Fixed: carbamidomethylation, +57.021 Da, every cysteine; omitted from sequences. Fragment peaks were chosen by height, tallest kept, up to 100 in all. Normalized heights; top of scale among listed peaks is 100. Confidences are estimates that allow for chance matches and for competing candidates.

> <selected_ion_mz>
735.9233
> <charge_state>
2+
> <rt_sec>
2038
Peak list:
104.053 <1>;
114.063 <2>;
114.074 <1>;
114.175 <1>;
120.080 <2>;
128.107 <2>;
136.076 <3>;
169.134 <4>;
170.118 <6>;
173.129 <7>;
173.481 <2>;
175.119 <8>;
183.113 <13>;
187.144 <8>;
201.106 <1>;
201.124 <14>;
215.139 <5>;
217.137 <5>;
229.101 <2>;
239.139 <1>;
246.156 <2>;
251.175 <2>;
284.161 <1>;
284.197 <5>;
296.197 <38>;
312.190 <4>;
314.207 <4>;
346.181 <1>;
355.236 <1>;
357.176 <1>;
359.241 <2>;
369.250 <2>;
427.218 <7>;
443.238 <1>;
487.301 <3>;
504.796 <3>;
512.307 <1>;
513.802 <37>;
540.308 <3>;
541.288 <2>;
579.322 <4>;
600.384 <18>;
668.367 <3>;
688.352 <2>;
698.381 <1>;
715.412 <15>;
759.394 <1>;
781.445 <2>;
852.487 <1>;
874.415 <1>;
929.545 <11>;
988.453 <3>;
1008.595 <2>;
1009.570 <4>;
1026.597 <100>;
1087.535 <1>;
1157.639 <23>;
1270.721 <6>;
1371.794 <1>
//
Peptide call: VTIMPK(hib)DIQLAR (fairly high)
Modified residues: hydroxyisobutyrylation on K6
Calculated monoisotopic mass: 1469.8276 Da
Mass error: +3.0 ppm
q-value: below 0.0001
Precursor neutral mass: 1469.832 Da
Order not fixed by the main ion series: V1-T2
Peaks accounted for: 104.05 [immonium M]; 173.13 [a2]; 175.12 [y1]; 183.11 [b2-H2O]; 187.14 [int(TI-CO)]; 201.11 [int(MP-CO)]; 201.12 [b2]; 215.14 [int(TI)]; 229.10 [int(MP)]; 246.16 [y2]; 284.20 [int(PK(hib)-CO)]; 296.20 [b3-H2O]; 312.19 [int(PK(hib))]; 314.21 [b3]; 346.18 [int(TIM)]; 355.24 [int(IQL)]; 357.18 [int(DIQ)]; 359.24 [y3]; 427.22 [int(PK(hib)D)]; 487.30 [y4]; 504.80 [y8-H2O^2+]; 513.80 [y8^2+]; 579.32 [y9^2+]; 600.38 [y5]; 668.37 [int(PK(hib)DIQ)]; 698.38 [y6-NH3]; 715.41 [y6]; 781.45 [int(PK(hib)DIQL)]; 929.55 [y7]; 1008.60 [y8-H2O]; 1009.57 [y8-NH3]; 1026.60 [y8]; 1157.64 [y9]; 1270.72 [y10]

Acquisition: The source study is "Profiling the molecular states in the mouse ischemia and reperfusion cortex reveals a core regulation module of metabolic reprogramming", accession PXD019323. Sample origin: Mus musculus. Digestion: trypsin. For these measurements the instrument was Q Exactive Plus and fragmentation was done by HCD.